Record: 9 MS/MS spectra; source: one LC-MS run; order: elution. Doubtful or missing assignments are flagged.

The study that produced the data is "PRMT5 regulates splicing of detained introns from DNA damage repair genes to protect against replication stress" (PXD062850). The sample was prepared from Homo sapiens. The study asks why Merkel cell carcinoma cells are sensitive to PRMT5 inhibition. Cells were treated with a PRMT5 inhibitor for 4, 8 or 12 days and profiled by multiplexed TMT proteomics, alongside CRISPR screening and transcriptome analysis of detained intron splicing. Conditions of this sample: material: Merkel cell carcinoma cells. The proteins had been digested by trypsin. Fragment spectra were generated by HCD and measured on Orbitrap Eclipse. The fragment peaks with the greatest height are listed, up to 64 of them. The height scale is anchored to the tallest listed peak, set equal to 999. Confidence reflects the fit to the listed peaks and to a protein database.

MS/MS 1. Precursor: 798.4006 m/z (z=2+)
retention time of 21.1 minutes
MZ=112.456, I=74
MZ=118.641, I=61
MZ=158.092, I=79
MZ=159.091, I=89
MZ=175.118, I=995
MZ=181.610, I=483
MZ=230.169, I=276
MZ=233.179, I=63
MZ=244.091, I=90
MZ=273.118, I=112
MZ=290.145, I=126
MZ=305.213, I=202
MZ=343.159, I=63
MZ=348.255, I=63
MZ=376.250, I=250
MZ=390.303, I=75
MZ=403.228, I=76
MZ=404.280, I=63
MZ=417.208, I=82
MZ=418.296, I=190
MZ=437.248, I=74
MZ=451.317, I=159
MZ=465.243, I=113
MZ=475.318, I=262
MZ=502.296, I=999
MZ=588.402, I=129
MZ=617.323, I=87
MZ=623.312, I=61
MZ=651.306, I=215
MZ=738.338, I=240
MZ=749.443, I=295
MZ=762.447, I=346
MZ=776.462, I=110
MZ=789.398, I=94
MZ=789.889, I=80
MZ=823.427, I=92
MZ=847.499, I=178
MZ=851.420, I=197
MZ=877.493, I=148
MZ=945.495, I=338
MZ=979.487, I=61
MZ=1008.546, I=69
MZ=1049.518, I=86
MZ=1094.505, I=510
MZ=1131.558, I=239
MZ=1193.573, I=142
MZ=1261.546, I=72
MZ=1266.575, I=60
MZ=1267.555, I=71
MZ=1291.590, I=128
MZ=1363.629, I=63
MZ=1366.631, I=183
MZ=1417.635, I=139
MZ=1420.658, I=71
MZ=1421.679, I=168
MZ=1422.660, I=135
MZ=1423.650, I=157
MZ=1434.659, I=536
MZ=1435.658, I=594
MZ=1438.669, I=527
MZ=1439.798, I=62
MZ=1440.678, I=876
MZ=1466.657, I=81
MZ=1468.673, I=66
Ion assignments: y1 +R at 175.118; y2 +D at 290.145; y3 +I at 403.228; y4 +V at 502.296; y5 +D at 617.323; y8 +SLQ at 945.495; y10 +GE at 1131.558; b1 +[TMTpro]-C[Carbamidomethyl] at 465.243; b3 +GE at 651.306; b4 +S at 738.338; b5 +L at 851.420; b6 +Q at 979.487; b7 +D at 1094.505; b8 +V at 1193.573; b10 +ID at 1421.679; y1-NH3 at 158.092; y2-NH3 at 273.118; a1 at 437.248; a3 at 623.312; a5 at 823.427; p-H2O++ at 789.398; p-NH3++ at 789.889; int. QDV at 343.159; cleaved tag at 305.213
Putative peptide: [TMTpro]-C[Carbamidomethyl]GESLQDVIDR - very high, 99%
Explained intensity: 42%
Protein's organism: Homo sapiens
Precursor neutral mass: 1594.787 Da
Order not fixed by the main ion series: G2-E3

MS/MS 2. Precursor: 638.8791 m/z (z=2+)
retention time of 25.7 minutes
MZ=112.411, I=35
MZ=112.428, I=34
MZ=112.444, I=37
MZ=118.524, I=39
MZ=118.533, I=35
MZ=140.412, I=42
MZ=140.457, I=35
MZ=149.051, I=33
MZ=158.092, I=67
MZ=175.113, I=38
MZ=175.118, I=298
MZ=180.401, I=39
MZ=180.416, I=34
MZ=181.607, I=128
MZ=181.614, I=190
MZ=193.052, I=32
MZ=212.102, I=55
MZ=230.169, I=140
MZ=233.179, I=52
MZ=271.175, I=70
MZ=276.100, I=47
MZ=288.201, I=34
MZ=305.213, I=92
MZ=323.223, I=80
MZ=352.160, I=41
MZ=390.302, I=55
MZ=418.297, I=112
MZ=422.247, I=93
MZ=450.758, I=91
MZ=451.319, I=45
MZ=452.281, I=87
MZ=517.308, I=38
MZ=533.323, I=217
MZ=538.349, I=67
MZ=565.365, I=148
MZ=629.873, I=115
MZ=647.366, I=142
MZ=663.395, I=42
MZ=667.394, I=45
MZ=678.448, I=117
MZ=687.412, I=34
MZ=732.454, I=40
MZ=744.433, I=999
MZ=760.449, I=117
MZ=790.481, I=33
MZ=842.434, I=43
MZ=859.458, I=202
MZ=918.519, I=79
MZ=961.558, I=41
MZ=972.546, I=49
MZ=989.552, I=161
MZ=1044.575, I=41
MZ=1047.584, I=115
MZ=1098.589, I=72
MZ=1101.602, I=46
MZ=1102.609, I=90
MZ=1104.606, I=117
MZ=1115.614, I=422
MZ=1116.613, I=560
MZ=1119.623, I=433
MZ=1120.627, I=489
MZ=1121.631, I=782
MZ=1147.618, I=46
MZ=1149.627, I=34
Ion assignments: y1 +R at 175.118; y2 +L at 288.201; y5 +TGA at 517.308; y7 +GI at 687.412; y8 +G at 744.433; y9 +D at 859.458; b1 +[TMTpro]-I at 418.297; b2 +D at 533.323; b4 +GG at 647.366; b5 +I at 760.449; b7 +TG at 918.519; b8 +A at 989.552; y1-NH3 at 158.092; y2-NH3 at 271.175; y9-NH3 at 842.434; a1 at 390.302; a5 at 732.454; a8 at 961.558; p-H2O++ at 629.873; cleaved tag at 305.213
Putative peptide: [TMTpro]-IDGGITGALR - very high, 99%
Explained intensity: 36%
Protein's organism: Homo sapiens
Precursor neutral mass: 1275.744 Da
Order not fixed by the main ion series: T6-G7

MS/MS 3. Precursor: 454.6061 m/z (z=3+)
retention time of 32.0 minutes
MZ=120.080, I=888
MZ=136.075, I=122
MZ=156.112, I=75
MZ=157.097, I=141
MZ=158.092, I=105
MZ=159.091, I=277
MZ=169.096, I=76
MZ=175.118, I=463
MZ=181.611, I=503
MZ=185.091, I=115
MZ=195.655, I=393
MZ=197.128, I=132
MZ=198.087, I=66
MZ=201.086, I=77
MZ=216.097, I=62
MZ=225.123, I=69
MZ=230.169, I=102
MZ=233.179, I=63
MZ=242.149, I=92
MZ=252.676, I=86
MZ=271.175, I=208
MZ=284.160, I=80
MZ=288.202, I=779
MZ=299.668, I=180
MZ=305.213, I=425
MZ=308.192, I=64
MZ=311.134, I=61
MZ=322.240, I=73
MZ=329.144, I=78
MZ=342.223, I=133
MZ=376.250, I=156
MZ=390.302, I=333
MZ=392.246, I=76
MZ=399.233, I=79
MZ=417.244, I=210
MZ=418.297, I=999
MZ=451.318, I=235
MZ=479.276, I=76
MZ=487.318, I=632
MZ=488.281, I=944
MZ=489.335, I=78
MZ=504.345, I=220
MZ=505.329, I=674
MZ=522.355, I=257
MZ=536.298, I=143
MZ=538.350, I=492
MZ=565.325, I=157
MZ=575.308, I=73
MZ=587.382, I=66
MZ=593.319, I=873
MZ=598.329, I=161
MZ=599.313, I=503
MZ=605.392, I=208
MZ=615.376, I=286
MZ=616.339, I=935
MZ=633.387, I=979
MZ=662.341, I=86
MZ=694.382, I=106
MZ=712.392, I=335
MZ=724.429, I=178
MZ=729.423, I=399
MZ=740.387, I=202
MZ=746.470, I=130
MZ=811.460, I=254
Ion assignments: y1 +R at 175.118; y2 +L at 288.202; y3 +E at 417.244; y4 +A at 488.281; y5 +Q at 616.339; y6 +L at 729.423; b1 +[TMTpro]-I at 418.297; b2 +S at 505.329; b3 +Q at 633.387; b4 +L at 746.470; y1-NH3 at 158.092; y2-NH3 at 271.175; y3-H2O at 399.233; y5-H2O at 598.329; y5-NH3 at 599.313; y5-H2O++ at 299.668; y6-NH3 at 712.392; b2-H2O at 487.318; b3-H2O at 615.376; a1 at 390.302; a3 at 605.392; int. SQ-H2O at 198.087; int. AE at 201.086; int. SQ at 216.097; int. QL at 242.149; int. QAE-H2O at 311.134; int. QAE at 329.144; cleaved tag at 305.213
Putative peptide: [TMTpro]-ISQLQAELR - very high, 99%
Explained intensity: 59%
Protein's organism: Homo sapiens
Precursor neutral mass: 1360.796 Da
Order not fixed by the main ion series: none

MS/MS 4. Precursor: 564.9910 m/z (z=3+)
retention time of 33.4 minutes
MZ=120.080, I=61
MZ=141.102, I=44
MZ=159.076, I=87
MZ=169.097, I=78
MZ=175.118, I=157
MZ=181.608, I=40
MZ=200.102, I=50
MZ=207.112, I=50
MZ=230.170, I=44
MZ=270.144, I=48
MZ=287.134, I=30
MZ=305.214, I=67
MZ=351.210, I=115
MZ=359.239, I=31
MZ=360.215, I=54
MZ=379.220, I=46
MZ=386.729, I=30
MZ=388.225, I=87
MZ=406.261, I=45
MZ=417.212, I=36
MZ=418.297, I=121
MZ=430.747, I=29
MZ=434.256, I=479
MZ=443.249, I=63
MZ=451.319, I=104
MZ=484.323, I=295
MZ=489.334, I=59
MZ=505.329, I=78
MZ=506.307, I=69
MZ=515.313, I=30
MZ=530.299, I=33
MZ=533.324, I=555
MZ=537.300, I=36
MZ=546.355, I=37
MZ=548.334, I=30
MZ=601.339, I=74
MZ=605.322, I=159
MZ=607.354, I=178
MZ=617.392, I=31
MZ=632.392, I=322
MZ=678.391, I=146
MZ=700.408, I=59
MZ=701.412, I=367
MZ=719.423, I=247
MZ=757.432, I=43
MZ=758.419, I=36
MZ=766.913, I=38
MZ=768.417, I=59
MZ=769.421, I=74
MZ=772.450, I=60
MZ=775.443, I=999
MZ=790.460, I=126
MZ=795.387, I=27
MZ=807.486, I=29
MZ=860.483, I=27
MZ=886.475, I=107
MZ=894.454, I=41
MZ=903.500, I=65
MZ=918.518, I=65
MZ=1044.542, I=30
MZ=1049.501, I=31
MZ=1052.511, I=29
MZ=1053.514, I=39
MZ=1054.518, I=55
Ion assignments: y1 +R at 175.118; y3 +LA at 359.239; y4 +F at 506.307; y5 +T at 607.354; y6 +A at 678.391; y7 +P at 775.443; y7++ at 388.225; y8 +Q at 903.500; b1 +[TMTpro]-E at 434.256; b2 +V at 533.324; b3 +V at 632.392; b4 +S at 719.423; b5 +A at 790.460; b6 +Q at 918.518; y7-H2O at 757.432; y7-NH3 at 758.419; y7-H2O++ at 379.220; y8-NH3 at 886.475; y8-H2O++ at 443.249; y10-NH3 at 1044.542; b2-H2O at 515.313; b4-H2O at 701.412; b5-H2O at 772.450; a1 at 406.261; a2 at 505.329; int. PA-CO at 141.102; int. SA at 159.076; int. PA at 169.097; int. AQ at 200.102; int. PAT at 270.144; int. SAQ at 287.134; int. PATF at 417.212; int. PATFL at 530.299; imm F at 120.080; cleaved tag at 305.214
Putative peptide: [TMTpro]-EVVSAQPATFLAR - very high, 99%
Explained intensity: 73%
Protein's organism: Homo sapiens
Precursor neutral mass: 1691.951 Da
Order not fixed by the main ion series: L11-A12

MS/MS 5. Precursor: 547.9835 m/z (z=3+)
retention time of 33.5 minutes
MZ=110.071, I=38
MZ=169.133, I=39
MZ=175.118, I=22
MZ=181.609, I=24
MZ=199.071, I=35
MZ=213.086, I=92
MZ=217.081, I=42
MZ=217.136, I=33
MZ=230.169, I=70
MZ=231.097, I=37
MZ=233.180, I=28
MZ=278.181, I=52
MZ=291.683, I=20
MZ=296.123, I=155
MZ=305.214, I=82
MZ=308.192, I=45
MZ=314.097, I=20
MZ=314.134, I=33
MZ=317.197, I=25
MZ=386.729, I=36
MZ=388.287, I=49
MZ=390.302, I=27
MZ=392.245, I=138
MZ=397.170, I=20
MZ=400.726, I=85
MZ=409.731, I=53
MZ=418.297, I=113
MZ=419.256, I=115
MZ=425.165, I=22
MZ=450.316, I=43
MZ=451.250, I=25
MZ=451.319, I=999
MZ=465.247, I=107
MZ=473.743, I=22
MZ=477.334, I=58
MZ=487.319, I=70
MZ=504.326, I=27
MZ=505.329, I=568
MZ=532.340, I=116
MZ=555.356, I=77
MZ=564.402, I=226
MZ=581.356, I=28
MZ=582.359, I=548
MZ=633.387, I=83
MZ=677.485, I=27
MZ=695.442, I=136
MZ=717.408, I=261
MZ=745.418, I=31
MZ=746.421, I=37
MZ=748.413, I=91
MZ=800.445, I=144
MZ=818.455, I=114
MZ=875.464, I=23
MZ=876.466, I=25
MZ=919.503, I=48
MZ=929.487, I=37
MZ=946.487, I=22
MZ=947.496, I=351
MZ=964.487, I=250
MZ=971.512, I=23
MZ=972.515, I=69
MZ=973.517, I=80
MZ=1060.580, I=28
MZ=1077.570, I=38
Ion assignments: y1 +K[TMTpro] at 451.319; y2 +M at 582.359; y2++ at 291.683; y3 +L at 695.442; b1 +[TMTpro]-S at 392.245; b2 +L at 505.329; b4 +PD at 717.408; b5 +T at 818.455; b6 +E at 947.496; b7 +L at 1060.580; b2-H2O at 487.319; b5-H2O at 800.445; b6-H2O at 929.487; a2 at 477.334; a6 at 919.503; int. DT-H2O at 199.071; int. PD at 213.086; int. DT at 217.081; int. TE at 231.097; int. PDT-H2O at 296.123; int. PDT at 314.134; cleaved tag at 305.214
Putative peptide: [TMTpro]-SLPDTELMK[TMTpro] - very high, 99%
Explained intensity: 63%
Protein's organism: Homo sapiens
Precursor neutral mass: 1640.929 Da
Order not fixed by the main ion series: P3-D4

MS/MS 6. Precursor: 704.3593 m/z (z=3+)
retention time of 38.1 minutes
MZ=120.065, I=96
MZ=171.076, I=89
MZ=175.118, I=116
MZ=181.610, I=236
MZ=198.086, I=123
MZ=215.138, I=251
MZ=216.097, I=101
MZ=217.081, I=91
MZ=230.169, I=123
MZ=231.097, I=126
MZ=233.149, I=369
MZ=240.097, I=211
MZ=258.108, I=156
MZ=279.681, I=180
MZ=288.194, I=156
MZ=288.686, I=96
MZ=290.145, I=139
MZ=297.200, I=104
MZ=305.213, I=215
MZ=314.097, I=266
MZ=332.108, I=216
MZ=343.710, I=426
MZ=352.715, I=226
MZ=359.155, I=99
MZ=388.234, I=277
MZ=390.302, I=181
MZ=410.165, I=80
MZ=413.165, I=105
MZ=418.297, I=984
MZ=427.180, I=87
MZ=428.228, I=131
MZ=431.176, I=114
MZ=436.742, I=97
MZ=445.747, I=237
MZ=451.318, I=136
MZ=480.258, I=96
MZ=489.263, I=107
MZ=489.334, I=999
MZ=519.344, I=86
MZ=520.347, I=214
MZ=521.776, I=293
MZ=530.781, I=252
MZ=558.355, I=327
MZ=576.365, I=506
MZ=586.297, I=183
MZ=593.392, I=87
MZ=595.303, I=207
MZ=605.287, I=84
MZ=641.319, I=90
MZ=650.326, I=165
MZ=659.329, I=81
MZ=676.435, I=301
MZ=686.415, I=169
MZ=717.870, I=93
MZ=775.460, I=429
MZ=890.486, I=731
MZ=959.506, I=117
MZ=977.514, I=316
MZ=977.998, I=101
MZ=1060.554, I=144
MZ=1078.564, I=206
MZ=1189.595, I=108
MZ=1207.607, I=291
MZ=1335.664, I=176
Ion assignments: y1 +T at 120.065; y2 +L at 233.149; b1 +[TMTpro]-L at 418.297; b2 +A at 489.334; b3 +S at 576.365; b5 +QA at 775.460; b6 +D at 890.486; b7 +S at 977.514; b8 +T at 1078.564; b9 +E at 1207.607; b10 +Q at 1335.664; y2-H2O at 215.138; b3-H2O at 558.355; b4-H2O at 686.415; b7-H2O at 959.506; b8-H2O at 1060.554; b9-H2O at 1189.595; a1 at 390.302; int. SQ-H2O at 198.086; int. SQ at 216.097; int. DT at 217.081; int. TE at 231.097; int. EQ-H2O at 240.097; int. EQ at 258.108; int. DDT-H2O at 314.097; int. DDT at 332.108; int. TEQ at 359.155; int. VDDT at 431.176; cleaved tag at 305.213
Putative peptide: [TMTpro]-LASQADSTEQVDDTILT - very high, 99%
Explained intensity: 60%
Protein's organism: Homo sapiens
Precursor neutral mass: 2110.056 Da
Order not fixed by the main ion series: Q4-A5, V11-I15

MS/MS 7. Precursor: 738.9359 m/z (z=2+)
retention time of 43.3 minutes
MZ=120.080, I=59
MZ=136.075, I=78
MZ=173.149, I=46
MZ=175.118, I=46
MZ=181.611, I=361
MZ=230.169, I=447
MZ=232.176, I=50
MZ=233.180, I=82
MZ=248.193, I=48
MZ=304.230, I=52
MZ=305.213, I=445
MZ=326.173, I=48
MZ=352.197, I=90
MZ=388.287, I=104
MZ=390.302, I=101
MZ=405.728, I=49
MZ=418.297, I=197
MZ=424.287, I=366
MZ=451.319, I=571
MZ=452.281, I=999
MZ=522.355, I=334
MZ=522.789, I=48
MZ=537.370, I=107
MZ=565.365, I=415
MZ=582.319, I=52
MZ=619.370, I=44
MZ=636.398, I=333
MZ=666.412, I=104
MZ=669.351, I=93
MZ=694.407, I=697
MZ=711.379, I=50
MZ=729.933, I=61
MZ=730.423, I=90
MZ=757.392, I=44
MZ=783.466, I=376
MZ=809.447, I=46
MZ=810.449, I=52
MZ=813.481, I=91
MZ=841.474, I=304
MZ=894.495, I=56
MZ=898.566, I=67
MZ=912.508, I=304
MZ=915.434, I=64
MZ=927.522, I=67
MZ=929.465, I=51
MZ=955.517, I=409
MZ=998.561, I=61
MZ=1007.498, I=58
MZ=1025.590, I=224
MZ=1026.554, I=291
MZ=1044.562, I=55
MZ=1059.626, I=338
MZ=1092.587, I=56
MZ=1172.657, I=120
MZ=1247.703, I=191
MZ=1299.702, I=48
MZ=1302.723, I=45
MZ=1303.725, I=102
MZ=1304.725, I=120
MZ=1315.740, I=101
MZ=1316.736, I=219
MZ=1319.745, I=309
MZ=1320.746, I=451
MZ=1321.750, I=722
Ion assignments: y1 +K[TMTpro] at 451.319; y2 +A at 522.355; y3 +N at 636.398; y4 +F at 783.466; y5 +E at 912.508; y6 +I at 1025.590; b1 +[TMTpro]-F at 452.281; b2 +I at 565.365; b3 +E at 694.407; b4 +F at 841.474; b5 +N at 955.517; b6 +A at 1026.554; y3-NH3 at 619.370; y5-H2O at 894.495; a1 at 424.287; a2 at 537.370; a3 at 666.412; a4 at 813.481; a5 at 927.522; a6 at 998.561; p-H2O++ at 729.933; p-NH3++ at 730.423; imm F at 120.080; cleaved tag at 305.213
Putative peptide: [TMTpro]-FIEFNAK[TMTpro] - very high, 99%
Explained intensity: 56%
Protein's organism: Homo sapiens
Precursor neutral mass: 1475.857 Da
Order not fixed by the main ion series: none

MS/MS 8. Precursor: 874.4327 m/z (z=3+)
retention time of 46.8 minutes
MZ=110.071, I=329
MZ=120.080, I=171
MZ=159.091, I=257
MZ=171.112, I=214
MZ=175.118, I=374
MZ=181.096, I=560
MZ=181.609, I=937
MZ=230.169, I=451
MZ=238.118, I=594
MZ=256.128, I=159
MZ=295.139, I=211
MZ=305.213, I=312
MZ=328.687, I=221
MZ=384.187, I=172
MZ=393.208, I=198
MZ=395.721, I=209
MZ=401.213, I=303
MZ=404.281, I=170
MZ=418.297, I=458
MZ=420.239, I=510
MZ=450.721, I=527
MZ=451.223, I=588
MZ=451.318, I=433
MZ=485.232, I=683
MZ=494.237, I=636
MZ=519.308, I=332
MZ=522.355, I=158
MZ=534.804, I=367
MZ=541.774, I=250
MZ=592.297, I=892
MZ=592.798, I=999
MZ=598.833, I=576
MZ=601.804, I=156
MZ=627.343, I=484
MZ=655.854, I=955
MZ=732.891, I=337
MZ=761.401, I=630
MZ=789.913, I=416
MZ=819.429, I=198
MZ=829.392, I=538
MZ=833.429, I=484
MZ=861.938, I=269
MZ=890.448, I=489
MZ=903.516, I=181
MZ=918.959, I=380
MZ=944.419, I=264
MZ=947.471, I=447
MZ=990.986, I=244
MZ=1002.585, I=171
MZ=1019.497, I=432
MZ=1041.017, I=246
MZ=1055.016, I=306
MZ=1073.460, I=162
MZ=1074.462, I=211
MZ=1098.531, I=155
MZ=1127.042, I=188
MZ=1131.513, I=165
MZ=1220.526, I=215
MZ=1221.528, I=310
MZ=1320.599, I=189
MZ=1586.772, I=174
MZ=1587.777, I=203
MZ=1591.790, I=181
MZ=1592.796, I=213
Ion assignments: y1 +K[TMTpro] at 451.318; b7 at 1131.513; imm H at 110.071; cleaved tag at 305.213
Putative peptide: [TMTpro]-SYMAQMDQELAHTC[Carbamidomethyl]ISK[TMTpro] - low, 60% or [TMTpro]-HNAQGQGNGLRYGLSSMQGWR - very low, 10%
More than one peptide fits the precursor and some of the fragments.
Precursor neutral mass: 2620.276 Da

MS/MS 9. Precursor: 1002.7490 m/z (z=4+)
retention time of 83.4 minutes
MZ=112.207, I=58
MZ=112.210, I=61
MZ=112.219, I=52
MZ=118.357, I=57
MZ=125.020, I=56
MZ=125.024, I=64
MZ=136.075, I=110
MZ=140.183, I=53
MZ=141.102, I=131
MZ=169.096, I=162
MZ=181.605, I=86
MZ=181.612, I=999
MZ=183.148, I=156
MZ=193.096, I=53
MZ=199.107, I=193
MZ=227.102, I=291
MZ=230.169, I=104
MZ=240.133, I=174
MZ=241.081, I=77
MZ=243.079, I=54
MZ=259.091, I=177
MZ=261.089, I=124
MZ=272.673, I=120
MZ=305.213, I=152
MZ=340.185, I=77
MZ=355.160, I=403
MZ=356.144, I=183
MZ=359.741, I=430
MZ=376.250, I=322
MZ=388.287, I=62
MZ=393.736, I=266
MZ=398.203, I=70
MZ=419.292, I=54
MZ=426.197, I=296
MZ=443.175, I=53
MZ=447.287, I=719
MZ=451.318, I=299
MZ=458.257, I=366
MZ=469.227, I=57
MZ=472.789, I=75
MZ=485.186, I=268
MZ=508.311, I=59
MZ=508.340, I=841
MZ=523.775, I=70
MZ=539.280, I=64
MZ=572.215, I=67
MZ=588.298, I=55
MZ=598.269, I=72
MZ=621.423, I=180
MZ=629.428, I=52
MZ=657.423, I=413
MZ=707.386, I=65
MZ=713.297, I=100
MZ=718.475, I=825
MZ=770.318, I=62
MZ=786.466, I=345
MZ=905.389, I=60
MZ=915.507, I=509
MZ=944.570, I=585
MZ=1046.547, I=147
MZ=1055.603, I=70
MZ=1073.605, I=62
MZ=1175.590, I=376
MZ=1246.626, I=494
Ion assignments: y1 +K[TMTpro] at 451.318; y2 +G at 508.340; y3 +L at 621.423; y4 +P at 718.475; y4++ at 359.741; y6 +PE at 944.570; y6++ at 472.789; y7 +E at 1073.605; b1 +[TMTpro]-A at 376.250; b2 +A at 447.287; b4 +PL at 657.423; b5 +E at 786.466; b6 +E at 915.507; b7 +M at 1046.547; b8 +E at 1175.590; b9 +A at 1246.626; y7-H2O at 1055.603; a2 at 419.292; a4 at 629.428; int. AP-CO at 141.102; int. AP at 169.096; int. PE-CO at 199.107; int. PE at 227.102; int. APA at 240.133; int. EE-H2O at 241.081; int. EM-H2O at 243.079; int. EE at 259.091; int. EM at 261.089; int. PLE at 340.185; int. PAAD at 355.160; int. PEE at 356.144; int. PAADA at 426.197; int. SPEE at 443.175; int. PLEE at 469.227; int. PEEE at 485.186; int. PAADAI at 539.280; int. PEEEL at 598.269; int. PEEELD at 713.297; imm Y at 136.075; cleaved tag at 305.213
Putative peptide: [TMTpro]-AAPLEEMEAPAADAIMSPEEELDGYEPEPLGK[TMTpro] - high, 90%
Explained intensity: 76%
Protein's organism: Homo sapiens
Precursor neutral mass: 4006.967 Da
Order not fixed by the main ion series: P3-L4, P10-Y25, P27-E28